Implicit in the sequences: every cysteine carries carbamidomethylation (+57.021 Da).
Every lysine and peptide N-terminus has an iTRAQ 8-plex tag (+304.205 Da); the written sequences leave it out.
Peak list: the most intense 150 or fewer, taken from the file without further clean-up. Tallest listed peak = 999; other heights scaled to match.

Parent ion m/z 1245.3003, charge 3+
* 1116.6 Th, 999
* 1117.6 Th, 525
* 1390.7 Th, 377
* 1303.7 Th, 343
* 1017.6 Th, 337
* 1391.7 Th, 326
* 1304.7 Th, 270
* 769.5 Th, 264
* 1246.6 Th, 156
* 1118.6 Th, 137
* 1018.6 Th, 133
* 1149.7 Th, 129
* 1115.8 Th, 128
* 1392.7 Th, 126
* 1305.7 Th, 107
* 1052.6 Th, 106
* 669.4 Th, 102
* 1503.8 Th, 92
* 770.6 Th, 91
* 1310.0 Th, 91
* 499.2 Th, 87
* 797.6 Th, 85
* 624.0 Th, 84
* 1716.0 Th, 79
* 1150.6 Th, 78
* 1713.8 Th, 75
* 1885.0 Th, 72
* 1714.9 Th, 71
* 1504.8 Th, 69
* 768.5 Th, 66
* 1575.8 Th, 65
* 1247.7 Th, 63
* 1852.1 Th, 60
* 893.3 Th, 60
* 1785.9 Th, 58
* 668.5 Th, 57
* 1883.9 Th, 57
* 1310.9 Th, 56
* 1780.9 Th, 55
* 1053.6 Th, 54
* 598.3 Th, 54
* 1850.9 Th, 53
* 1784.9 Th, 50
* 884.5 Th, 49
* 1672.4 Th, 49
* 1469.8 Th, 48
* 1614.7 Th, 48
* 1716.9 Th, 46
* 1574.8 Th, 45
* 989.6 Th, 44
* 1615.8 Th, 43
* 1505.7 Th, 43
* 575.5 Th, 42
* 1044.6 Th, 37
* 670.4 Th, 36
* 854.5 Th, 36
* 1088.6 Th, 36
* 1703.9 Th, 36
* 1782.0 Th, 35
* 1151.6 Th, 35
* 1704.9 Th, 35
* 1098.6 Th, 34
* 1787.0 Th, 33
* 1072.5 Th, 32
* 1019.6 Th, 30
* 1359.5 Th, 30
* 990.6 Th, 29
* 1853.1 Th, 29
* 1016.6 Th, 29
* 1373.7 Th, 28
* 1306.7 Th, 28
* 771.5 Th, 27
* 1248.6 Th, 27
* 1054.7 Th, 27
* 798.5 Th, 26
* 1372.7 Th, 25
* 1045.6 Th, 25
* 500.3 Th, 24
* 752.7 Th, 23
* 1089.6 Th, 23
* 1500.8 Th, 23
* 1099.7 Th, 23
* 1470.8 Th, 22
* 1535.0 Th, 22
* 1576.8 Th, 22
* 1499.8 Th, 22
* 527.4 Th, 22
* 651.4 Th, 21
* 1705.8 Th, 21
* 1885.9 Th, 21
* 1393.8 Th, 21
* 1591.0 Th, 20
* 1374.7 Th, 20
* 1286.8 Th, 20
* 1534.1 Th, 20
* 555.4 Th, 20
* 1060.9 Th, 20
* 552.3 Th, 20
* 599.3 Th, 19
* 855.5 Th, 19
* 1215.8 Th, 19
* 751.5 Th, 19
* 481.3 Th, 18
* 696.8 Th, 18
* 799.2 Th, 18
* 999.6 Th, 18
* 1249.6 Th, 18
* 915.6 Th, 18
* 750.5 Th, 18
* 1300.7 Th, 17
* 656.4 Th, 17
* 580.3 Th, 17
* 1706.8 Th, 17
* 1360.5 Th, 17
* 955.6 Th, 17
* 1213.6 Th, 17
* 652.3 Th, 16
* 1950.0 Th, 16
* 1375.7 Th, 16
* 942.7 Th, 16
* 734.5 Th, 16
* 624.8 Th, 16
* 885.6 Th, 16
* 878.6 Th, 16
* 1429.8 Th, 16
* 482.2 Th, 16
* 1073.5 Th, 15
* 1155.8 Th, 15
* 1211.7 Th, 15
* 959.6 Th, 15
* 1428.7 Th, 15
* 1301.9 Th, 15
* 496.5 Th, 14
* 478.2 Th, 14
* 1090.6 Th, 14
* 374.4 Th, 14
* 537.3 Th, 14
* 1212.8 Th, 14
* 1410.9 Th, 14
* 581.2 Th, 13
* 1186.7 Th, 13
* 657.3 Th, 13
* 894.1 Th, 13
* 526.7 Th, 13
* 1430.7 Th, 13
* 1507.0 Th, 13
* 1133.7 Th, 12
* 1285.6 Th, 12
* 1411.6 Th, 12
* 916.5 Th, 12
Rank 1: SYIEGYVPSQADVAVFEAISGPPPADLCHALR, 99%
PTMs: only the fixed ones
Calculated mass: 3732.8765 Da
Error: +0.7 ppm
Bond coverage: 19 of 31
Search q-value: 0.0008
Source protein: Elongation factor 1-beta (Eef1b2, A6IPG1)
Location: 23-54
Fragment ions: 527.4 is a(2); 555.4 is b(2); 624.0 is y(11)²⁺; 668.5 is b(3); 769.5 is y(6); 770.6 is y(6) iso1; 797.6 is b(4); 798.5 is b(4) iso1; 854.5 is b(5); 855.5 is b(5) iso1; 884.5 is y(7); 885.6 is y(7) iso1; 989.6 is a(6); 1017.6 is b(6); 1018.6 is b(6) iso1; 1052.6 is y(9); 1053.6 is y(9) iso1; 1088.6 is a(7); 1098.6 is b(7)-H2O; 1099.7 is b(7)-H2O iso1; 1115.8 is b(18)²⁺; 1116.6 is b(7); 1117.6 is b(7) iso1; 1149.7 is y(10); 1150.6 is y(10) iso1; 1303.7 is y(12); 1304.7 is y(12) iso1; 1310.0 is y(25)²⁺; 1373.7 is y(13)-NH3; 1374.7 is y(13)-NH3 iso1; 1390.7 is y(13); 1391.7 is y(13) iso1; 1499.8 is b(11); 1500.8 is b(11) iso1; 1503.8 is y(14); 1504.8 is y(14) iso1; 1574.8 is y(15); 1703.9 is y(16); 1704.9 is y(16) iso1; 1784.9 is b(14); 1785.9 is b(14) iso1; 1850.9 is y(17); 1852.1 is y(17) iso1; 1883.9 is b(15); 1885.0 is b(15) iso1; 1950.0 is y(18)

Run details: Organism(s): Rattus rattus. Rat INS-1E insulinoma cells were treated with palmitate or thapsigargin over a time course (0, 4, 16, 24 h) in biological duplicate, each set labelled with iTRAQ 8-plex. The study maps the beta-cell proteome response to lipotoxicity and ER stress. Experimental condition: material: INS-1E insulinoma cells; strain: INS-1E. The protease used was trypsin. The mass spectrometer used was LTQ Orbitrap Velos, with CID as the fragmentation method. Low-resolution MS/MS; allow 0.5 m/z on fragment masses.